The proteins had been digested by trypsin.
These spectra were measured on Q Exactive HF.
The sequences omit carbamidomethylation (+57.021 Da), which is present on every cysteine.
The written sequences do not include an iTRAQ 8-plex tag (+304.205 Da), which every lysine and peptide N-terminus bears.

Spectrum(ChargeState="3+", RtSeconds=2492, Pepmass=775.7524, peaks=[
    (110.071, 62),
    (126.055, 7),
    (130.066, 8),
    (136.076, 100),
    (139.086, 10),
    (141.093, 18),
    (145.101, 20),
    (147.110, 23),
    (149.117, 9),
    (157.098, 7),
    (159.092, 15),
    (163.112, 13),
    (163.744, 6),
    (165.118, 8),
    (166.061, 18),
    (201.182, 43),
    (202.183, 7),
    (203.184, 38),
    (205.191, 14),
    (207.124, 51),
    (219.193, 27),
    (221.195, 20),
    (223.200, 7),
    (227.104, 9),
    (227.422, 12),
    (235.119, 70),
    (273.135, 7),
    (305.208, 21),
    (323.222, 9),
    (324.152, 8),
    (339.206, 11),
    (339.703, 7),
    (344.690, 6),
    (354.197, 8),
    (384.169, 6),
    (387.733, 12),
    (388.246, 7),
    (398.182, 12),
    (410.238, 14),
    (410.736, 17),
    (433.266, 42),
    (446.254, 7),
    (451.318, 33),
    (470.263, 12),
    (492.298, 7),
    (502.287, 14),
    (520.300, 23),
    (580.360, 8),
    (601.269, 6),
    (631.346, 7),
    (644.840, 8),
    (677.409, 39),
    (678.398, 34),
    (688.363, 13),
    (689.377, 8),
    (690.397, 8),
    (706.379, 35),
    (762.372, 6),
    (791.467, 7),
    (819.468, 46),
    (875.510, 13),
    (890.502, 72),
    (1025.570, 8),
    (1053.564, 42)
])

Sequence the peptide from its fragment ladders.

The uncharged mass of the precursor at m/z 775.7524 (3+) is 2324.235 Da.

The y ions, taken from the C-terminus, build up from water plus a proton (19.018):
y1 451.318: +432.300 = K(+304.21)
y2 580.360: +129.042 = E
y3 677.409: +97.049 = P
y5 875.510: +198.101 = a gap consistent with P + T
From the final y ion to the whole peptide (MH+): 1449.73 = a gap, left open

The b series is read from the N-terminus and starts from a proton (1.007):
b1 433.266: +432.259 = Q with the terminal +304.21
b2 520.300: +87.034 = S
b3 706.379: +186.079 = W
b4 819.468: +113.089 = L/I
b5 890.502: +71.034 = A
b6 1053.564: +163.062 = Y

b 1053.564 plus y 875.510 differs from the neutral mass plus two protons by 397.18 = a gap, left open

Together the steps give QSWLAY<397.18><198.101>PEK, with each open stretch written as its mass. Any L could be I.

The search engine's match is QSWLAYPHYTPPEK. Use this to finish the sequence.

397.18: PHY, 397.175 by calculation
198.101: TP, 198.100 by calculation
The whole peptide comes to 2324.241 Da, against 2324.235 measured.

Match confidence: 0.99
Fragment annotation: 451.318 y1 | 580.360 y2 | 677.409 y3 | 339.206 y3++ | 387.733 y4++ | 875.510 y5 | 433.266 b1 | 520.300 b2 | 706.379 b3 | 819.468 b4 | 890.502 b5 | 1053.564 b6 | 502.287 b2-H2O | 688.363 b3-H2O | 678.398 a3 | 791.467 a4 | 1025.570 a6 | 207.124 int. PH-CO | 235.119 int. PH | 324.152 int. PPE | 398.182 int. YPH | 110.071 imm H | 136.076 imm Y | 159.092 imm W | 305.208 tag ion